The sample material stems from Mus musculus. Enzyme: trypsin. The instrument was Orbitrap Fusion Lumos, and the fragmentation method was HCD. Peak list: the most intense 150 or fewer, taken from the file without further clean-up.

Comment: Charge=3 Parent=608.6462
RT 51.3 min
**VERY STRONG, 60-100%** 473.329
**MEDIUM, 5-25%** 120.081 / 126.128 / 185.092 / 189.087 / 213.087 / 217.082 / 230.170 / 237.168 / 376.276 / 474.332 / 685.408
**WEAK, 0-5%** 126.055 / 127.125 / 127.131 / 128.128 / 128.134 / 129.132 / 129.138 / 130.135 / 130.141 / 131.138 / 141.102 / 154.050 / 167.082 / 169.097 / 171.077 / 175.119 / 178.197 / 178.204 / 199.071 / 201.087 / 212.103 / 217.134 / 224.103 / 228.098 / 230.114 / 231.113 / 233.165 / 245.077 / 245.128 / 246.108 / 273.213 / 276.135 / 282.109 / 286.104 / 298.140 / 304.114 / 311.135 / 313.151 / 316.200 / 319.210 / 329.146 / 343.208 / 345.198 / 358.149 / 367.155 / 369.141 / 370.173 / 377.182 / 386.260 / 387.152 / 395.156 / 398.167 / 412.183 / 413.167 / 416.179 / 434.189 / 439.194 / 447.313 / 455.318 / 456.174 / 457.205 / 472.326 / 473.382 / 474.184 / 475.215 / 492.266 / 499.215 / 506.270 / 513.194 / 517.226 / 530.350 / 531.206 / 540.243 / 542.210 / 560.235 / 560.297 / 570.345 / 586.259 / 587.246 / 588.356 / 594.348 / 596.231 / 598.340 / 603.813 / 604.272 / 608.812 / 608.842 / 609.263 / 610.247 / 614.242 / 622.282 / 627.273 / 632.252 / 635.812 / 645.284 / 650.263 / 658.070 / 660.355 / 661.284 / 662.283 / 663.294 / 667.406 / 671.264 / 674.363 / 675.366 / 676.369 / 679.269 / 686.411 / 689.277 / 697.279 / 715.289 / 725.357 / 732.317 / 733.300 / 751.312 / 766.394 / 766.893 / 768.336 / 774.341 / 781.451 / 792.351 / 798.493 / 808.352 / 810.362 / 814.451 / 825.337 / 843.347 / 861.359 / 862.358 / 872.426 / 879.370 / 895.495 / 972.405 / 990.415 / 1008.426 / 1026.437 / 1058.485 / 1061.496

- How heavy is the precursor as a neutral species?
  1822.917 Da, which is the difference m/z − 1.00728 multiplied by 3.

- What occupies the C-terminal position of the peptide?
  Residue: lysine (K).

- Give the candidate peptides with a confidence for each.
  SESTSGTTQFIPDPK(tmt) (99%)

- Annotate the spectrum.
  - imm(F), 120.08
- reporter, 126.13
- reporter, 127.13
- reporter, 127.13
- reporter, 128.13
- reporter, 128.13
- reporter, 129.13
- reporter, 129.14
- reporter, 130.14
- reporter, 130.14
- reporter, 131.14
- int(PD-CO), 185.09
- a2, 189.09
- b2-H2O, 199.07
- int(TQ-H2O), 212.10
- int(PD), 213.09
- b2, 217.08
- int(TSG-H2O), 228.10
- int(TQ), 230.11
- whole tag, 230.17
- y2^2+, 237.17
- int(TSG), 246.11
- int(QF), 276.14
- b3-H2O, 286.10
- b3, 304.11
- y4^2+, 343.21
- y1, 376.28
- int(TQF), 377.18
- b4-H2O, 387.15
- y2-H2O, 455.32
- y2, 473.33
- b5-H2O, 474.18
- y2 iso1, 474.33
- b6-H2O, 531.21
- y3-H2O, 570.35
- y3, 588.36
- b7-H2O, 632.25
- b7, 650.26
- y4, 685.41
- y4 iso1, 686.41
- b8-H2O, 733.30
- b8, 751.31
- y5, 798.49
- b9-H2O, 861.36
- b9-H2O iso1, 862.36
- b9, 879.37
- b10-H2O, 1008.43
- b10, 1026.44

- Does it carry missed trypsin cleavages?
  The peptide contains none.

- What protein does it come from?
  MICOS complex subunit Mic27 (Apool, Q78IK4), residues 232 to 246.

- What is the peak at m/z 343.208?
  m/z 343.208 is assigned as y4^2+, that is, the last 4 residues (PDPK), charge 2+.

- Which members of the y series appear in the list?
  y1, y2, y3, y4 and y5.